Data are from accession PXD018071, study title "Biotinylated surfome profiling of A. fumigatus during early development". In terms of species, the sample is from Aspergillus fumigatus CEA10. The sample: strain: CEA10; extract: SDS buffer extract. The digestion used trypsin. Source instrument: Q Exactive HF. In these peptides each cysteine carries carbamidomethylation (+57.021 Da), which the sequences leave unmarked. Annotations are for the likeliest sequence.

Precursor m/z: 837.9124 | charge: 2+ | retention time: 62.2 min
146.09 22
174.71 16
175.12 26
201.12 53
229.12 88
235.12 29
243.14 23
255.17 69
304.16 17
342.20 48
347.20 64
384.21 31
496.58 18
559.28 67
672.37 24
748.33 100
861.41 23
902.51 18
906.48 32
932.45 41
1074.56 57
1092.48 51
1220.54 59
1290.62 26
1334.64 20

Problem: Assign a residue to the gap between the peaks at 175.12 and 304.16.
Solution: Here the gap is 129.04, a match for glutamate (E) with its residue mass of 129.04.

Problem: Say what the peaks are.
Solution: 175.12: y1, 201.12: a2, 229.12: b2, 304.16: y2, 342.20: b3, 748.33: y6, 861.41: y7, 932.45: y8, 1092.48: y9, 1220.54: y10

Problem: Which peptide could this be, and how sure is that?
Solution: EVLIQCALPSMEER [0.99]